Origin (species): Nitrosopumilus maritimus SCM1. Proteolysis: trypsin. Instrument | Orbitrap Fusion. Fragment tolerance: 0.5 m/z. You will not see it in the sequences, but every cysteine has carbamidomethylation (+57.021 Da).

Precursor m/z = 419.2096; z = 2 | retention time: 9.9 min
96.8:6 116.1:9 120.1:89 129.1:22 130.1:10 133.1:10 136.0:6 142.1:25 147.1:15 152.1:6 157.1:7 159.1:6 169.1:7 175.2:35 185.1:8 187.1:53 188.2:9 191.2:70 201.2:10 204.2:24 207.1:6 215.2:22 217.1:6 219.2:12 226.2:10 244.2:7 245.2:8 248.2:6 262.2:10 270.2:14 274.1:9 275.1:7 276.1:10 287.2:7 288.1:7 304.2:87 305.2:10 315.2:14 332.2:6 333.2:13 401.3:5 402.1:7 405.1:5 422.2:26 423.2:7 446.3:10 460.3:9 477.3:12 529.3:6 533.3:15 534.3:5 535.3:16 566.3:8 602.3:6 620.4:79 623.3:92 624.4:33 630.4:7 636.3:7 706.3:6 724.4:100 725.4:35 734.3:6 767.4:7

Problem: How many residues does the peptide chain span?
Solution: Residue count: 7.

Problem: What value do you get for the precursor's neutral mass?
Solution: The m/z less the proton mass (1.00728), all multiplied by 2, is 836.405 Da.

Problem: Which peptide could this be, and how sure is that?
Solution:
1) ITGFDER - very high

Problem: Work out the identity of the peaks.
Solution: y1 175.2, y2 304.2, y4 566.3, y5 623.3, y6 724.4, b2 215.2, b5 534.3, y1-H2O 157.1, y2-NH3 287.2, y6-H2O 706.3, a2 187.1, a3 244.2, imm. F 120.1, y5 isotope 624.4, y6 isotope 725.4

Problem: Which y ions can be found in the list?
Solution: y1, y2, y4, y5 and y6.

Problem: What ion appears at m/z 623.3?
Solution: That's y5 at m/z 623.3, in other words the last 5 residues (GFDER), charge 1+.

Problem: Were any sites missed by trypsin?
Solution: Count: 0.

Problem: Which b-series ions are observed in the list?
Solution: b2 and b5.